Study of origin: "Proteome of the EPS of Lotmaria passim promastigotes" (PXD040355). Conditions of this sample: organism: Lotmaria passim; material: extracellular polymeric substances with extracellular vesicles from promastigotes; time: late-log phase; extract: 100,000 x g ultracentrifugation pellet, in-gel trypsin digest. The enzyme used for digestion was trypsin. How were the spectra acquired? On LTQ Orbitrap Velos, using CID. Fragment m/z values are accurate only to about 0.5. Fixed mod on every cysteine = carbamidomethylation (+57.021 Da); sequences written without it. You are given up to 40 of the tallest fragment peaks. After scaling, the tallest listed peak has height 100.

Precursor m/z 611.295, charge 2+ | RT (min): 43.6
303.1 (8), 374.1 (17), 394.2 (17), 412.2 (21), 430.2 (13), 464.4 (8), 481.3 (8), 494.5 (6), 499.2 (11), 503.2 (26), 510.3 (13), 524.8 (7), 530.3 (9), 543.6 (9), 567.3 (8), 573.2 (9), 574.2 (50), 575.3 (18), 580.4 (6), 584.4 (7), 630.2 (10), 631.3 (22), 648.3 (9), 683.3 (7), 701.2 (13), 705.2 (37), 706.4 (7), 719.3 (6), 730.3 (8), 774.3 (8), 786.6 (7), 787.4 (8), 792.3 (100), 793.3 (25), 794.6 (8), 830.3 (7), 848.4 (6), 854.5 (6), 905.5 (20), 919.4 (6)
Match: GSATLSMAEAGAR
Conf.: high
Mods: none
Molecular formula: C48H84N16O19S
Explained intensity: 70%
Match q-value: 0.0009
Peak identities:
- y3, 303.1
- y4, 374.1
- b5-H2O, 412.2
- b5, 430.2
- b6-H2O, 499.2
- y5, 503.2
- y11-H2O 2+, 530.3
- y6, 574.2
- y6 iso1, 575.3
- b7-H2O, 630.2
- b7, 648.3
- y7, 705.2
- y7 iso1, 706.4
- b8, 719.3
- y8-H2O, 774.3
- y8, 792.3
- y8 iso1, 793.3
- b9-H2O, 830.3
- b9, 848.4
- y9, 905.5
- b10, 919.4